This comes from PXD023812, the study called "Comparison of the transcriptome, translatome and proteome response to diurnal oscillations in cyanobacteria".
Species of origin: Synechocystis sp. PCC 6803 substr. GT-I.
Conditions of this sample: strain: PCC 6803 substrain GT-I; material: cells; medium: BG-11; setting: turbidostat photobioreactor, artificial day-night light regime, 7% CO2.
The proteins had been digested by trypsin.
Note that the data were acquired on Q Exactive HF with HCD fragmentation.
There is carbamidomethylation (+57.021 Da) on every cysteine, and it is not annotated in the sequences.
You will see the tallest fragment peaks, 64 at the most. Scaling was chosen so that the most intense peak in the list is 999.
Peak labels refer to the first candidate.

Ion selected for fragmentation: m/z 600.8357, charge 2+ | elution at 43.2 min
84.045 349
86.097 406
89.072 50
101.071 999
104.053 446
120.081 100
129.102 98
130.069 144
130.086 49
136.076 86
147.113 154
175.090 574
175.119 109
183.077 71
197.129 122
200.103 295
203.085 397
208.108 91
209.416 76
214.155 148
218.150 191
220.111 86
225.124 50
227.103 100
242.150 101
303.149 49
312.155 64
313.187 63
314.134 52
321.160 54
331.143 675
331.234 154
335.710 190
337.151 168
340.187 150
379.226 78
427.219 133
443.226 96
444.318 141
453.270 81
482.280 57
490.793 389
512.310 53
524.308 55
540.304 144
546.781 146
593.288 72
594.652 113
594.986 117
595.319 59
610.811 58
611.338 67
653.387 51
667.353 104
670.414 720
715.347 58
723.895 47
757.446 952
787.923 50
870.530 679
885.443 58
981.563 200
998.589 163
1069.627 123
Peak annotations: y1 (147.113), y2 (218.150), y3 (331.234), y4 (444.318), y6 (670.414), y6(2+) (335.710), y7 (757.446), y7(2+) (379.226), y8 (870.530), y9 (998.589), y10 (1069.627), b2 (203.085), b3 (331.143), y1-H2O (129.102), y1-NH3 (130.086), y6-NH3 (653.387), y9-NH3 (981.563), y9-H2O(2+) (490.793), a2 (175.090), a3 (303.149), internal AQ (200.103), internal QL-CO (214.155), internal PE (227.103), internal QL (242.150), internal AQL (313.187), internal SPE (314.134), internal PEL (340.187), internal LSPE (427.219), internal PELL (453.270), internal PELLA (524.308), immonium E-H2O (84.045), immonium L/I (86.097), immonium Q (101.071), immonium M (104.053)
Matches:
* MAQLSPELLAK [near certain, 99%]
Mods: none | Molecular formula: C53H93N13O16S | Calculated monoisotopic mass: 1199.6584 Da | Mass error: -1.3 ppm | Share of listed intensity explained: 79% | Cleavages seen: 9 of 10 | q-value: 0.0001 | From protein: L-threonine dehydratase (ilvA, P73375) | Species: Synechocystis sp. | Order not fixed by the main ion series: P6-E7